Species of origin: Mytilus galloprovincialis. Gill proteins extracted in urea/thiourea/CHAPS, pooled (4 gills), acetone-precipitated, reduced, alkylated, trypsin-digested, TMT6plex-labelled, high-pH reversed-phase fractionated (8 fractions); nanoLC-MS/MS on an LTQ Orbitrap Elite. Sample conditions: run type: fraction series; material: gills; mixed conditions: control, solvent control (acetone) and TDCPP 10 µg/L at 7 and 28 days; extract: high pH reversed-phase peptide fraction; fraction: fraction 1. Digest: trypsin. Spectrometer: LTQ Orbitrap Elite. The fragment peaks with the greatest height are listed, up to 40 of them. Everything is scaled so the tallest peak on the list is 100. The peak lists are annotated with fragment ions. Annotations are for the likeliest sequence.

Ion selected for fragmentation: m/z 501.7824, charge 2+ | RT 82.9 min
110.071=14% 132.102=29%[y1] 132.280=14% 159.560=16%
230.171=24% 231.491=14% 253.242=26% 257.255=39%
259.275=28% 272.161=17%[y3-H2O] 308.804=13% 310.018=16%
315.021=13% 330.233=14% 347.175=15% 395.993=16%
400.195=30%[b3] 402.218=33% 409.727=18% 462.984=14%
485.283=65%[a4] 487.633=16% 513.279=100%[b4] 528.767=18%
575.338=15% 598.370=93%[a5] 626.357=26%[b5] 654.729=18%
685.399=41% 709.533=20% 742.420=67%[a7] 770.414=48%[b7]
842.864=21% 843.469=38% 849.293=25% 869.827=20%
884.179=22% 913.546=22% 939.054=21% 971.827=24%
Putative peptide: RDQLISGTI (98%)
Modified residues: none; Calculated monoisotopic mass: 1001.5506 Da; Cleavages seen: 5 of 8; Protein match: Sperm-associated antigen 17 (MGAL_10B059837, A0A8B6EU46); Organism: Mytilus galloprovincialis; Precursor neutral mass: 1001.550 Da; Residues the ladder does not order: R1-Q3, S6-G7